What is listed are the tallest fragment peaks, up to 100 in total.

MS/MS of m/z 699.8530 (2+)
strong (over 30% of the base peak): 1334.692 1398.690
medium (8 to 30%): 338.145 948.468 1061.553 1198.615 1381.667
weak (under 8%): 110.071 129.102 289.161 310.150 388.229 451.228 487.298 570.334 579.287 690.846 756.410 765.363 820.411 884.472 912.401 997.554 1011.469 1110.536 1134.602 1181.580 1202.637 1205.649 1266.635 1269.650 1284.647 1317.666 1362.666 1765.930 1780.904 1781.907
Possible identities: {"[Acetyl]-SAHLQWM[Oxidation]VVRN": "99%"}
Theoretical neutral mass: 1397.6874 Da
Precursor error: +2.9 ppm
Share of listed intensity explained: 75%
Bond coverage: 10 of 10
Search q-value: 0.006
Source protein: Large ribosomal subunit protein eL28 (RPL28, Q3T0L7)
Location: 2-12
Protein's organism: Bos taurus
Precursor neutral mass: 1397.691 Da
Order taken from the database: none
Annotation: H immonium at 110.071; y_2 at 289.161; a_3 at 310.150; b_3 at 338.145; y_3 at 388.229; b_4 at 451.228; y_4 at 487.298; y_5-CH4SO at 570.334; b_5 at 579.287; precursor-H2O²⁺ at 690.846; y_6-CH4SO at 756.410; b_6 at 765.363; y_6 at 820.411; y_7-CH4SO at 884.472; b_7 at 912.401; y_7 at 948.468; y_8-CH4SO at 997.554; b_8 at 1011.469; y_8 at 1061.553; b_9 at 1110.536; y_9-NH3 at 1181.580; y_9 at 1198.615; b_10-CH4SO at 1202.637; y_10-CH4SO at 1205.649; b_10 at 1266.635; y_10 at 1269.650; precursor at 1398.690

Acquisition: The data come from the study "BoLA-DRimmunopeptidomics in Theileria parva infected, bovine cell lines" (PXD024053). The sample originates from Bos taurus. The samples were not digested with a protease.